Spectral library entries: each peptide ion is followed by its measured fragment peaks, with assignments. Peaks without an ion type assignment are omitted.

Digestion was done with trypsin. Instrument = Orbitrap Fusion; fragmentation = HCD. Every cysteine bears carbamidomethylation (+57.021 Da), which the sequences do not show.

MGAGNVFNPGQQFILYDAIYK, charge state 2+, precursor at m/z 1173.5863
120.081	380	immonium F
129.102	255	y1-H2O
136.076	326	immonium Y
283.140	471	int(PGQ)
310.176	999	y2
342.178	234	int(AGNV)
392.181	317	int(LYD)
411.199	582	int(PGQQ)
414.143	461	b5-NH3
431.169	232	b5
463.220	263	int(LYDA)
494.297	396	y4
513.210	642	b6-NH3
530.239	238	b6
558.265	576	int(PGQQF)
609.324	280	y5
671.351	652	int(PGQQFI)
772.385	292	y6
885.472	764	y7
998.549	249	y8
1401.739	240	y11
1555.804	802	y13
Confidence in the match: confident

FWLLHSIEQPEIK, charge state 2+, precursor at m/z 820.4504
110.071	192	immonium H
120.081	189	immonium F
129.102	140	y1-H2O
130.086	109	y1-NH3
147.113	233	y1
159.092	100	immonium W
199.108	73	int(PE-CO)
223.155	37	int(LH-CO)
225.098	116	int(HS)
227.103	273	int(PE)
242.186	44	y2-H2O
251.150	108	int(LH)
258.108	54	int(EQ)
260.197	279	y2
272.176	41	int(WL-CO)
300.171	57	int(WL)
306.160	406	a2
320.172	40	int(LHS-H2O)
334.155	999	b2
338.182	81	int(LHS)
340.187	106	int(PEI)
364.234	69	int(LLH)
447.239	281	b3
451.268	42	int(LLHS)
467.225	86	int(HSIE)
486.292	483	y4
531.782	71	y9-H2O++
540.788	120	y9++
596.341	79	y5-H2O
597.328	161	y10++
614.351	59	y5
669.388	65	a5
697.382	100	b5
743.394	98	y6
766.403	52	b6-H2O
784.414	100	b6
856.477	97	y7
879.484	74	b7-H2O
897.496	43	b7
943.509	304	y8
1008.530	37	b8-H2O
1026.540	117	b8
1062.557	37	y9-H2O
1080.567	259	y9
1154.597	164	b9
1193.651	96	y10
1306.735	42	y11
1380.693	49	b11
Confidence in the match: confident

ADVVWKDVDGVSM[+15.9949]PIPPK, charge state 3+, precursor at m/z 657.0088
129.102	105	y1-H2O
147.113	37	y1
159.076	46	a2
159.091	47	immonium W
171.149	29	int(VV-CO)
183.149	128	int(PI-CO)
187.071	86	b2
187.108	22	int(VS)
199.144	21	int(VV)
211.144	21	int(PI)
215.103	22	int(DV)
226.155	22	y2-H2O
235.075	62	int(SM[+15.9949])
244.166	158	y2
258.145	36	a3
276.181	19	y5++
286.140	245	b3
286.155	24	int(VW)
315.181	43	int(WK)
323.208	36	y3-H2O
341.218	999	y3
357.213	30	a4
385.208	74	b4
430.209	28	int(WKD)
445.212	23	int(SM[+15.9949]PI)
458.224	22	int(KDVD)
529.277	30	int(VWKD)
551.355	179	y5
571.287	41	b5
698.389	31	y6
699.868	44	y13++
701.326	44	b13-NH3++
721.424	72	y7-CH4SO
784.402	19	y14-NH3++
785.422	194	y7
792.908	52	y14++
814.409	42	b7
842.441	35	y15++
877.513	27	y9-CH4SO
913.477	30	b8
941.512	51	y9
992.541	28	y10-CH4SO
1028.503	25	b9
1056.539	41	y10
1085.526	69	b10
1184.590	21	b11
1206.635	26	y12-CH4SO
1270.633	47	y12
Confidence in the match: confident

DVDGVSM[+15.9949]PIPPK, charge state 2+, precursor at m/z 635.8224
147.113	13	y1
187.108	303	a2
215.103	238	b2
244.130	11	int(GVS)
244.166	49	y2
272.124	31	int(VDG)
330.130	92	b3
341.219	999	y3
358.180	10	int(M[+15.9949]PI)
387.151	130	b4
445.211	21	int(SM[+15.9949]PI)
458.225	115	a5
468.210	12	b5-H2O
486.220	161	b5
528.773	124	y10++
551.355	71	y5
573.252	25	b6
626.817	42	parent-H2O++
698.391	43	y6
702.276	47	b7-H2O
720.287	65	b7
721.425	14	y7-CH4SO
785.422	456	y7
866.427	15	b9-CH4SO
884.490	45	y8
902.427	21	a9
912.413	96	b9-H2O
930.423	379	b9
941.512	146	y9
992.542	22	y10-CH4SO
1027.474	20	b10
1038.526	14	y10-H2O
1056.539	423	y10
Confidence in the match: confident

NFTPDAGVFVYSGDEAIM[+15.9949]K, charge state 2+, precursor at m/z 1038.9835
120.081	111	immonium F
136.076	64	immonium Y
147.112	67	y1
213.087	231	int(PD)
234.124	316	a2
245.092	251	b2-NH3
249.123	91	int(FT)
262.119	999	b2
284.124	280	int(PDA)
294.148	286	y2
341.145	203	int(PDAG)
345.155	98	b3-H2O
346.140	161	b3-NH3
363.166	553	b3
407.232	116	y3
440.214	379	int(PDAGV)
478.269	144	y4
587.282	211	int(PDAGVF)
607.312	174	y5
715.362	83	y7-CH4SO
779.361	187	y7
784.365	77	b8-H2O
802.390	255	y8-CH4SO
825.907	99	y16-CH4SO++
857.903	385	y16++
866.393	306	y8
908.429	79	y17++
965.456	240	y9-CH4SO
1029.455	733	y9
1064.525	185	y10-CH4SO
1128.523	369	y10
1211.593	361	y11-CH4SO
1275.592	804	y11
1367.685	148	y13-CH4SO
1374.662	123	y12
1431.681	297	y13
1502.719	139	y14
1617.738	65	y15
1650.801	353	y16-CH4SO
1714.800	666	y16
Confidence in the match: confident